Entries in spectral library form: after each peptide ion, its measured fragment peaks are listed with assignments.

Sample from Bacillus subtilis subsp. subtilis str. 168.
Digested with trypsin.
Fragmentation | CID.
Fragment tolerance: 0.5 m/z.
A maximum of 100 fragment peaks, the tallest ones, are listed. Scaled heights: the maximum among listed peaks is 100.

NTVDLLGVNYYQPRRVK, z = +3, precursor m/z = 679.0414
297.18|4.77
315.18|2.92 <b(3)>
326.28|3.38
392.55|4.45
433.21|3.83
489.23|8.41
520.73|3.45
525.37|5.73
543.38|3.08 <b(5)>
552.59|2.69
555.55|2.67
557.30|2.83
561.35|5.70
562.49|2.98
579.13|5.33
592.51|3.01
593.51|7.79
596.86|4.71
600.75|3.70
602.53|4.30
603.70|3.11
608.99|14.42
610.05|3.87
612.59|15.84 <y(9)++>
613.51|3.22
619.43|7.27
624.21|3.94
626.76|34.35 <b(11)++>
627.44|6.21
629.63|2.67
630.84|2.99
634.19|2.97
635.33|9.78
636.39|61.72
637.18|4.44
638.38|11.43 <b(6)-H2O or y(5)-NH3>
639.48|7.86
640.34|12.20
641.47|17.46 <y(16)+++>
642.14|3.84
643.04|3.57
644.21|13.23
645.19|5.72
646.16|3.78
647.00|2.86
648.00|4.49
648.85|3.35
650.60|3.88
651.53|2.64
652.65|6.51
656.34|13.26 <b(6)>
657.63|26.66
658.68|14.10
659.57|3.69
660.49|6.92
661.33|11.96
662.17|27.98 <y(10)++>
664.32|34.20
665.25|14.67
667.50|19.21
668.17|6.16
670.17|27.29
671.26|6.62
689.49|4.38
690.64|67.53 <y(11)++>
691.54|7.92
731.18|5.29
747.22|39.62 <y(12)++>
748.01|3.90
778.32|6.70
780.93|2.85
796.69|6.15
797.70|6.14
803.77|20.80 <y(13)++>
804.62|5.94
806.74|42.11
809.13|2.82
812.85|3.30
816.56|2.68
846.23|4.52
854.55|2.62
856.21|22.94
861.29|100.00 <y(14)++>
862.10|18.70
873.60|5.06
910.81|59.57 <y(15)++>
911.59|16.53
912.62|17.59
913.25|16.65
917.63|3.98
930.55|6.27
931.56|6.57
952.72|4.34
966.26|8.72
1040.71|3.17
1043.72|4.00
1046.63|3.18
1112.64|8.00
1159.67|4.41
1212.83|2.91
Confidence: 0.99

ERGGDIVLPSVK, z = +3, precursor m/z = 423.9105
143.12|6.05
147.08|3.22 <y(1)>
185.15|3.96
201.10|3.30
211.91|2.71
213.06|12.37
214.01|5.42
215.65|3.96
229.16|3.06
230.19|8.92
240.23|2.96
249.15|3.48
251.05|2.74
252.15|3.48
257.17|2.53
258.09|41.28 <a(2) or b(5)++>
259.15|7.71
266.14|3.47
272.14|20.74 <y(5)++>
291.80|8.78
296.39|2.87
300.70|22.57
305.56|2.63
314.67|16.14 <b(6)++>
321.64|24.90 <y(6)++>
323.02|18.08
332.98|5.57
341.35|5.21
350.19|24.06
355.11|12.81
356.22|7.58
363.37|3.22
364.17|56.74 <b(7)++>
365.24|3.35
366.25|4.61
371.20|2.61
377.02|4.34
378.21|7.70
379.39|3.36
381.35|3.69
382.28|8.95 <b(4)-H2O>
387.91|6.42
390.34|3.93
393.20|2.62
394.02|2.93
395.23|3.40
397.56|7.35
400.18|2.55 <b(4)>
401.44|6.97
402.49|24.83
403.33|11.25
405.12|15.93
406.49|30.59
407.27|6.60
408.89|27.66
409.94|21.52
411.84|26.83 <b(8)-H2O++>
413.05|5.54
413.96|7.38
414.91|25.85
415.96|4.30
417.56|16.42
418.27|2.90
430.30|51.61 <y(4)>
473.59|2.83
481.65|3.14
484.25|3.25
493.32|2.98
497.18|5.49
515.31|14.15 <b(5)>
521.77|2.75
524.42|2.63
525.29|4.67
531.28|4.11
533.70|6.11
534.42|8.20
535.52|4.00
543.34|100.00 <y(5)>
544.31|4.47 <y(5) iso1>
547.48|14.20
553.39|2.96
562.24|3.31
569.47|2.59
583.63|3.72
588.62|4.36
589.33|6.59
590.53|6.74
598.26|3.04
610.29|5.84
614.41|3.83
625.88|3.24
628.26|66.65 <b(6)>
629.27|3.97 <b(6) iso1>
642.40|38.87 <y(6)>
645.41|5.87
709.48|5.08
714.43|3.14
727.45|38.04 <b(7)>
728.52|3.76 <b(7) iso1>
741.49|4.67
Confidence: 0.99

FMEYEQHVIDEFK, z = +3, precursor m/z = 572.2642
203.05|10.24
251.07|8.44 <a(2)>
279.06|4.60 <b(2)>
294.15|3.29 <y(2)>
405.30|1.45
408.22|1.85
423.26|1.63
493.81|11.31
499.52|2.05
505.44|1.03
507.15|1.03
508.51|2.19 <y(8)++>
519.00|1.12
523.00|2.99
527.47|1.12
528.65|1.31
532.97|1.05
536.53|1.83
538.32|1.80
541.65|2.33
542.73|1.06
550.46|8.87
551.42|1.41
552.49|1.54
553.47|1.80
554.45|3.54
555.35|2.15
556.37|1.38
557.38|4.29
558.29|1.52
559.98|1.25
561.11|5.28
562.69|5.75
563.66|8.47 <y(9)-H2O++>
594.82|1.32
636.46|1.78
646.78|1.19
651.39|3.31 <y(5)>
654.49|18.64 <y(10)++>
657.64|1.12
664.25|1.04
671.57|1.86
687.33|1.12
695.06|1.29
696.40|3.09
701.15|1.38
710.04|21.18 <y(11)-H2O++>
711.32|2.93 <b(11)++>
712.01|1.19
719.03|100.00 <y(11)++>
719.84|1.84
744.59|1.19
750.11|4.34
752.23|1.13
756.78|3.09
757.81|4.30
765.55|1.67
784.36|14.56 <y(12)++>
785.02|6.43
786.49|1.13
800.53|1.03
887.53|1.14
996.47|1.30
1014.52|3.27
1015.74|1.04
1143.61|1.55
Confidence: 0.99

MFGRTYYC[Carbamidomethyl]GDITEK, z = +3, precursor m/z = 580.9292
206.14|2.61
215.10|1.63
243.19|3.41
244.20|1.87
251.10|8.95 <a(2)>
279.13|3.32 <b(2)>
364.99|1.44
372.22|3.23
374.26|2.16
377.35|1.57
380.64|1.29
411.86|3.83 <y(7)++>
414.32|1.15
422.34|2.56
437.72|1.26
443.53|1.22
446.38|8.59
460.43|2.72 <b(7)++>
468.63|2.97
471.37|1.77
472.40|1.53
475.46|1.66
478.40|1.34
487.31|1.22
490.45|2.69
493.28|7.54 <y(8)++>
495.09|2.53
500.53|1.47
502.59|1.74
508.26|1.24
515.61|1.73
518.56|3.27
523.60|2.14
524.41|3.17
526.39|6.74
530.58|2.08
531.86|2.70
537.45|2.24
538.46|4.28
540.44|5.85 <b(8)++>
544.08|1.59
546.19|1.75
549.57|1.57
550.69|3.51
552.60|1.39
554.76|2.02
559.25|10.09
559.89|6.12
561.11|8.13
561.98|3.68
563.07|3.70
564.06|4.49
565.08|15.31
565.89|2.06
566.78|8.55
567.48|2.45
569.06|4.63
569.98|9.27
572.17|21.15
572.92|7.84
600.42|1.29
605.49|2.49
625.51|1.29
626.49|3.33 <b(10)++>
632.52|1.91
640.47|1.42
655.33|1.89
657.49|4.34
662.39|15.92 <y(6)>
663.45|5.22 <y(6) iso1>
689.54|3.69
690.47|8.00
691.51|1.89
712.54|1.48
723.39|1.39
732.11|100.00 <y(12)++>
732.94|15.91
742.19|1.25
756.48|3.78 <b(6)>
757.41|2.19 <b(6) iso1>
770.58|1.77
788.63|2.68
789.63|2.54
790.63|1.14
796.67|1.58
797.99|3.07 <b(13)++>
805.67|96.78 <y(13)++>
806.44|15.06
822.47|8.29 <y(7)>
823.44|3.56 <y(7) iso1>
824.58|1.26
862.58|1.19
901.60|1.28
917.59|2.74
918.53|8.11
919.61|2.91
920.61|1.60
985.42|3.61 <y(8)>
986.49|1.44 <y(8) iso1>
1014.65|1.44
Confidence: 0.99

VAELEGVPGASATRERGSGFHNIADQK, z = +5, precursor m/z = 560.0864
171.12|2.66 <b(2)>
201.07|1.95
215.10|2.15
243.02|3.34
257.21|2.26
258.13|3.84
272.10|2.63
275.18|6.44 <y(2)>
300.14|8.25 <b(3)>
314.20|1.98
385.28|2.26
411.24|4.39
413.25|3.89
429.26|2.23
443.29|1.91
444.15|2.75
454.14|2.40
461.24|4.44 <y(4)>
471.11|1.89
472.15|3.01
482.31|3.49
488.95|1.95
492.29|1.79
509.60|4.52
510.37|3.83
514.16|3.57
517.04|13.31
522.52|2.13
524.36|1.93
525.67|52.20
528.37|2.59
529.37|4.72
533.25|6.25
534.39|6.37
535.31|1.94
537.55|1.97
538.28|2.71
540.42|4.75
541.64|2.01
542.38|9.66 <b(5)>
543.42|5.92
545.26|6.10
548.05|1.79
551.01|33.91
551.88|8.08
565.04|2.45
586.46|2.62
592.52|29.44
597.03|46.92
599.32|4.85 <b(6)>
603.69|2.03
609.11|14.04 <b(19)+++>
609.86|2.27
625.29|59.47
627.07|2.78
631.52|13.59
642.23|3.67
643.49|2.08
644.65|6.43
646.49|2.81
647.39|3.51
648.62|3.94
653.03|100.00
653.87|4.81
657.59|50.88
661.20|8.25 <b(14)-H2O++>
668.18|4.24
670.63|2.04
675.33|30.74
676.10|2.38
677.72|2.70
679.47|3.52
688.27|2.57
694.67|4.51
698.03|6.34
698.72|2.18
700.60|72.41 <y(20)+++>
701.57|3.17
704.32|11.20
716.90|2.03
733.46|4.22
734.35|5.13
735.26|2.41
741.87|8.82 <b(22)+++>
742.64|2.30
746.70|2.76
752.50|33.01 <y(22)+++>
753.25|8.06
765.97|5.54
767.34|2.44
779.05|13.94
784.75|8.00
785.62|2.10
795.64|23.63 <b(8) or y(23)+++>
808.78|5.98
833.43|7.26
847.62|2.20
913.09|7.61
976.55|2.48
991.10|2.46
Confidence: 0.99

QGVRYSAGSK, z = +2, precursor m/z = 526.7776
291.22|1.79
362.23|1.71
432.76|1.82
445.03|2.49
453.96|3.36
462.63|1.37
497.42|1.90
500.05|2.07
500.87|1.17
505.72|13.64
509.10|10.23
509.88|4.94
518.06|100.00 <parent-H2O++>
518.76|22.44 <parent-NH3++>
612.26|1.56
622.39|1.22
674.38|1.03
691.45|1.51
745.41|2.04 <b(7)-NH3>
762.40|2.94 <b(7)>
763.48|1.17 <b(7) iso1>
802.14|2.25
819.51|3.16 <b(8)>
820.47|1.12 <b(8) iso1>
888.58|1.38
889.50|3.39 <b(9)-NH3>
890.43|1.40 <b(9)-NH3 iso1>
906.43|4.51
907.40|3.13
924.63|2.13 <y(9)>
925.54|1.07 <y(9) iso1>
Confidence: 0.99